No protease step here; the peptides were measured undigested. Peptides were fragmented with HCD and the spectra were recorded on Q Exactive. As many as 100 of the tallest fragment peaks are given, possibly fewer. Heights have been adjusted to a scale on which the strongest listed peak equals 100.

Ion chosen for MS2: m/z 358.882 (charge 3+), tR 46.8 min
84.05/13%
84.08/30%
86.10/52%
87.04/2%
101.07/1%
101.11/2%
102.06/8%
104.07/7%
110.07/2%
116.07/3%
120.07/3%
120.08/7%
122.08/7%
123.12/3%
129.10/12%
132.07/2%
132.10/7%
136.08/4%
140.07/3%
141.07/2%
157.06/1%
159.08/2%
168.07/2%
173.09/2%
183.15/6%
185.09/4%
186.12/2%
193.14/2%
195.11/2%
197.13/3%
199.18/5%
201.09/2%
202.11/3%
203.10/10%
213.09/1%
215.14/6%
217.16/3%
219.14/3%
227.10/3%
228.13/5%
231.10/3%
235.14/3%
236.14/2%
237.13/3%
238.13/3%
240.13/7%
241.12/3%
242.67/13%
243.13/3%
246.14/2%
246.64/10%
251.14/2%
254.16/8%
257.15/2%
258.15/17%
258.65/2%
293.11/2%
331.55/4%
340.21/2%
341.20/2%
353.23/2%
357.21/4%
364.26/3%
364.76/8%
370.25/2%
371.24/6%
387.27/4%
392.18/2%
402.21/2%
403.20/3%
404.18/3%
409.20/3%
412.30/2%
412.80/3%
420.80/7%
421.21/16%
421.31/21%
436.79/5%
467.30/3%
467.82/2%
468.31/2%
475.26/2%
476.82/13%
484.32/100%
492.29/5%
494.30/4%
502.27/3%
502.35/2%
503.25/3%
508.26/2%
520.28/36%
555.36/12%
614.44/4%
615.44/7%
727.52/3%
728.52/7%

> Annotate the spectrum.
84.05 -> imm E-H2O | 84.08 -> imm K-NH3 | 86.10 -> imm L/I | 101.11 -> a(1) | 102.06 -> imm E | 132.10 -> y(1) | 136.08 -> imm Y | 240.13 -> b(2)-H2O | 241.12 -> b(2)-NH3 | 242.67 -> y(4)++ | 254.16 -> internal-PR | 258.15 -> b(2) | 293.11 -> internal-EY | 353.23 -> internal-PRV | 370.25 -> y(3)-NH3 | 387.27 -> y(3) | 392.18 -> internal-EYV | 403.20 -> b(3)-H2O | 404.18 -> b(3)-NH3 | 421.21 -> b(3) | 467.30 -> y(4)-NH3 | 484.32 -> y(4) | 502.27 -> b(4)-H2O | 503.25 -> b(4)-NH3 | 520.28 -> b(4) | 555.36 -> y(5)

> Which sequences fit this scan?
KEYVAPRVL (almost certain)

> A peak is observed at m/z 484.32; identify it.
The peak at m/z 484.32 comes from y(4), that is, the last 4 residues (PRVL), charge 1+.

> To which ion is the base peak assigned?
m/z 484.32, ion y(4), the last 4 residues (PRVL), charge 1+.